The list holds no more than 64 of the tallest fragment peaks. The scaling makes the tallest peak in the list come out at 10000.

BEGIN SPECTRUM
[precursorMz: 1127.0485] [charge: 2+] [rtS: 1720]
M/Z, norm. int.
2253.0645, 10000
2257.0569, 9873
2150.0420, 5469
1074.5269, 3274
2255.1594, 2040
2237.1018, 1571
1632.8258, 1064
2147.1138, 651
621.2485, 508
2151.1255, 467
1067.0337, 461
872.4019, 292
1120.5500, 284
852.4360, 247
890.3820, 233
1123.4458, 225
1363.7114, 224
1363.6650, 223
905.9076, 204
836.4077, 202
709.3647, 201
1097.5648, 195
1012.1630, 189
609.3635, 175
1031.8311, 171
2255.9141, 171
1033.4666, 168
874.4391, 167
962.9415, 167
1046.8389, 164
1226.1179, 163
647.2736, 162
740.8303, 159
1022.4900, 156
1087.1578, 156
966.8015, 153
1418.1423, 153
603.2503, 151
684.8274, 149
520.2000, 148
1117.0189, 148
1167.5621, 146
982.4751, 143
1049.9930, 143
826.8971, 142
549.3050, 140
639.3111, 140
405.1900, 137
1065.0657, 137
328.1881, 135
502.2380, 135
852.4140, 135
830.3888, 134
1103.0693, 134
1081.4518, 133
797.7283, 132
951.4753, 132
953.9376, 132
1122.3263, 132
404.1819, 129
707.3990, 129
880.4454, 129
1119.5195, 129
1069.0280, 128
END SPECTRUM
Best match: DFASEAPTAPLSDAC(pam)PLSPHR - 35%
Precursor neutral mass: 2252.082 Da
Explained peaks: 603.2503 b6-H2O | 621.2485 b6 | 852.4360 y16++ | 880.4454 y7 | 890.3820 b9 | 951.4753 y8 | 1363.6650 y12 | 1632.8258 y15

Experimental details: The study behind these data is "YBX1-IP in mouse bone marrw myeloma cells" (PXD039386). The sample originates from Mus musculus. Proteins interacting with YBX1 were immunoprecipitated from total lysate of mouse bone marrow myeloma cells using a YBX1 antibody and identified by mass spectrometry. The sample: material: bone marrow myeloma cells; treatment: immunoprecipitation with anti-YBX1 antibody; extract: YBX1 immunoprecipitate, in-gel trypsin digest. Proteins were digested with trypsin. Acquisition details: instrument Q Exactive HF, fragmentation CID.